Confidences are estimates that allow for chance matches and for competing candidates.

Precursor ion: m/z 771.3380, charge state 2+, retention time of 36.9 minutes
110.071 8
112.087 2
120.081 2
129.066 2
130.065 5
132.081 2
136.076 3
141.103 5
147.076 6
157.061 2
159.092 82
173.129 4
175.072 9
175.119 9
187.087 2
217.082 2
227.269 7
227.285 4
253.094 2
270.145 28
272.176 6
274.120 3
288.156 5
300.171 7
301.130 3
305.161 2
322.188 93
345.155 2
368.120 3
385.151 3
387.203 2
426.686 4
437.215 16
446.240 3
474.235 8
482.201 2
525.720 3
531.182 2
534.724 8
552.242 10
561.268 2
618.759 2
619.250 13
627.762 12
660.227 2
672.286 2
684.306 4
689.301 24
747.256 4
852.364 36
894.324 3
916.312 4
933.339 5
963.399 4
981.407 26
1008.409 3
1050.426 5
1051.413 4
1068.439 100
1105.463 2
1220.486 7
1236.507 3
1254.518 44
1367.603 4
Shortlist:
1) SSLWSEYHDDFR (prob. 99%)
Modifications: none; Calculated mass: 1540.6583 Da; Mass error: +2.1 ppm; Bonds covered: 10 of 11; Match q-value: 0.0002; Observed mass: 1540.661 Da; Residues whose order the peaks leave open: none
Assigned peaks:
175.12 → y1
322.19 → y2
437.22 → y3
552.24 → y4
689.30 → y5
852.36 → y6
426.69 → y6 2+
981.41 → y7
1068.44 → y8
534.72 → y8 2+
1254.52 → y9
627.76 → y9 2+
1367.60 → y10
684.31 → y10 2+
175.07 → b2
288.16 → b3
474.24 → b4
561.27 → b5
1105.46 → b9
1220.49 → b10
305.16 → y2-NH3
963.40 → y7-H2O
482.20 → y7-H2O 2+
1050.43 → y8-H2O
1051.41 → y8-NH3
525.72 → y8-H2O 2+
1236.51 → y9-H2O
618.76 → y9-H2O 2+
619.25 → y9-NH3 2+
157.06 → b2-H2O
270.15 → b3-H2O
147.08 → a2
446.24 → a4
217.08 → SE internal
253.09 → HD internal
272.18 → LW-CO internal
274.12 → WS internal
300.17 → LW internal
301.13 → YH internal
368.12 → HDD internal
387.20 → SLW internal
531.18 → YHDD internal
110.07 → imm(H)
112.09 → imm(R-NH3)
120.08 → imm(F)
136.08 → imm(Y)
159.09 → imm(W)

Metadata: Enzyme: trypsin. Fragmented using HCD.